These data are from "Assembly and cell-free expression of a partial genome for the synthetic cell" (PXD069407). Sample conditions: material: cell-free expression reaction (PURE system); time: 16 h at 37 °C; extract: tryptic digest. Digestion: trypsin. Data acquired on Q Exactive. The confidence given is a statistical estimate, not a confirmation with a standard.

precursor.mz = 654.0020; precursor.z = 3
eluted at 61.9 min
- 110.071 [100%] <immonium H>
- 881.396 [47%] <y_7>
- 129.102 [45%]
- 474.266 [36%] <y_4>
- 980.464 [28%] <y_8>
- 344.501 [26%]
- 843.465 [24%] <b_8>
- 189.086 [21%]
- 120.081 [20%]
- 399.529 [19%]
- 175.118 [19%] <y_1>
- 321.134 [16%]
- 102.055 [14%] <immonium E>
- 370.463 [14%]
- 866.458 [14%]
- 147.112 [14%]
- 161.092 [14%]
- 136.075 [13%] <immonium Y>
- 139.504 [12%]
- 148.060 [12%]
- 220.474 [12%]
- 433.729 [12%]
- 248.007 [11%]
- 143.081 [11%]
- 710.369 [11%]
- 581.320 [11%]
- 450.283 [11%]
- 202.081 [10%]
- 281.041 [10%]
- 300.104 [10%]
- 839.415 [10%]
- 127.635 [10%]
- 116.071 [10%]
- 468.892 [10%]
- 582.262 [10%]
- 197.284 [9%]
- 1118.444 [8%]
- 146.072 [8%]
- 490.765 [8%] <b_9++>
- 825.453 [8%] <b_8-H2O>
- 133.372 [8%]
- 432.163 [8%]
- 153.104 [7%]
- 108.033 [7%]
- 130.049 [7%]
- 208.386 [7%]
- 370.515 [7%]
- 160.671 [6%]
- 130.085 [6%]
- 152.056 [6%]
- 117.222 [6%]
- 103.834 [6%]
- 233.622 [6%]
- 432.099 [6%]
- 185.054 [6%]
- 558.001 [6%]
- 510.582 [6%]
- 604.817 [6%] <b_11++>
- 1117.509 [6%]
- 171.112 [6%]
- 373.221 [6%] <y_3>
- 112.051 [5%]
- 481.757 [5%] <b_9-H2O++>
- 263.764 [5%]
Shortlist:
#1 RGITINTSHVEYDTPTR | 90%
Modifications: none
Molecular formula: C83H134N26O29
Theoretical neutral mass: 1958.9810 Da
Precursor error: +1.6 ppm
Explained intensity: 37%
Backbone bonds with an ion: 7 of 16
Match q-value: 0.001
Protein match: Elongation factor Tu (tufA, P0A6N3)
Neutral mass: 1958.984 Da
Termini: one end was not made by the enzyme